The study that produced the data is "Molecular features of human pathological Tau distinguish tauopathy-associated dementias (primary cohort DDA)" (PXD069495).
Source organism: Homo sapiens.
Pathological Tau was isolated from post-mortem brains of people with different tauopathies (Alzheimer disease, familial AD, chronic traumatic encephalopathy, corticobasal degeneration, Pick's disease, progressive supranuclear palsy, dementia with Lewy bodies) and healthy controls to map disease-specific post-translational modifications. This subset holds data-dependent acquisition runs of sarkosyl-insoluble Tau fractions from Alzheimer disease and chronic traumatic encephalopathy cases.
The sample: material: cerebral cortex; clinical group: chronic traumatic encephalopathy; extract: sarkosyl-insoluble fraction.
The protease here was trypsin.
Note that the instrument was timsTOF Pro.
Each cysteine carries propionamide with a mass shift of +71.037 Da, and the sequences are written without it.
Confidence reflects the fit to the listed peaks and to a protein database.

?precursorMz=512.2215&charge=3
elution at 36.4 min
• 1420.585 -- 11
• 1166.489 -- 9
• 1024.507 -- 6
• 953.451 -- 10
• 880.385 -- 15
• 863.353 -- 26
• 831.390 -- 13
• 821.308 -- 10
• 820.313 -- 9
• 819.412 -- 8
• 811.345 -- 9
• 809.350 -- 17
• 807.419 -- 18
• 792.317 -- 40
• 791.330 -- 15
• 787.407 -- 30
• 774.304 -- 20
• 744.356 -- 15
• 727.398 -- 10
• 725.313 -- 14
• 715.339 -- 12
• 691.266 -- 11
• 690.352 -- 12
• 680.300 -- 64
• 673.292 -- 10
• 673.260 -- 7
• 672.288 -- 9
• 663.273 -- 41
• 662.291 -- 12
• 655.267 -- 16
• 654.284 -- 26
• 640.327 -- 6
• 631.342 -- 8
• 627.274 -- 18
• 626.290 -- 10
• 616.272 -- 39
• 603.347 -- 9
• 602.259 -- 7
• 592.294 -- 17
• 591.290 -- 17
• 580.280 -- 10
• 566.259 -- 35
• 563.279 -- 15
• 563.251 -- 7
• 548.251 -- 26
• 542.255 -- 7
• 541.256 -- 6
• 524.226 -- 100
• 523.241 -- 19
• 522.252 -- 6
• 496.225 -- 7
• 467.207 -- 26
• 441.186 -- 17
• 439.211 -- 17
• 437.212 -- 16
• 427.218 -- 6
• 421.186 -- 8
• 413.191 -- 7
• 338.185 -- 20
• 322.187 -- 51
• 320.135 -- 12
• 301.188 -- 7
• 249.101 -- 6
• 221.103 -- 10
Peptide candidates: {"[-17.0265]-QHAFGMAENEDFR": "confident"}
Bonds covered: 10 of 12; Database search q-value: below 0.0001; Source protein: Synapsin-2 (SYN2, Q92777); Taxon: Homo sapiens; Precursor neutral mass: 1533.643 Da; Order not fixed by the main ion series: Q1-H2, F12-R13
Peak identities: b5 at 524.226, y5 at 680.300, y2 at 322.187, y5-17 at 663.273, y6-17 at 792.317, y4 at 566.259, y4-18 at 548.251, y7-17 at 863.353, b4 at 467.207, a6 at 627.274, a4 at 439.211, y6 at 809.350, b6 at 655.267, y3 at 437.212, y6-18 at 791.330, y7 at 880.385, b3 at 320.135, y5-18 at 662.291, a2 at 221.103, internal HAFG at 413.191, b2 at 249.101